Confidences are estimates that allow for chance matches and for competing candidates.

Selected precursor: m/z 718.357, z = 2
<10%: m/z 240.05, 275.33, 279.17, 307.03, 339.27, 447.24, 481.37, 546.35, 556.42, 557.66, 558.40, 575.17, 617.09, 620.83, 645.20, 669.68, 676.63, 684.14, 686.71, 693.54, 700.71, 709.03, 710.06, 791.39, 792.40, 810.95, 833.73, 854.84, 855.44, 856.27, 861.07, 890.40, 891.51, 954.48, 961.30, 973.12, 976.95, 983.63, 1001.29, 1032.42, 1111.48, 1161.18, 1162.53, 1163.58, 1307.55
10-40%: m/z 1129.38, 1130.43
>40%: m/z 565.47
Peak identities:
| m/z | ion |
|---|---|
| 565.47 | y11 2+ |
| 1129.38 | y11 |
| 1130.43 | y11 13C |
| 791.39 | y7 |
| 890.40 | y8 |
| 1161.18 | b11 |
| 556.42 | y11-H2O 2+ |
| 307.03 | b2 |
| 575.17 | y5 |
| 279.17 | a2 |
| 546.35 | b5 |
| 891.51 | y8 13C |
| 1111.48 | y11-H2O |
| 792.40 | y7 13C |
Possible peptides: {"YE[+14.0157]PAAVSEQGDKK": "90%"}
Molecular formula: C62H98N16O23
Theoretical neutral mass: 1434.6991 Da
Matched intensity: 72%
Cleavages seen: 5 of 12
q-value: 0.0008
From protein: Sodium/potassium-transporting ATPase subunit alpha-1 (ATP1A1, P05023)
Position in protein: 10-22
Taxon: Homo sapiens

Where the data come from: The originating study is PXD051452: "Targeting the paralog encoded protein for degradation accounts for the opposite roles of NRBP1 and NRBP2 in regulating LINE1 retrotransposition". The sample under study is from Homo sapiens. Sample conditions: strain: MCF-7; material: cells; extract: immunoprecipitate, in-gel trypsin digest. Protease for the digest: trypsin. Low-resolution MS/MS; allow 0.5 m/z on fragment masses.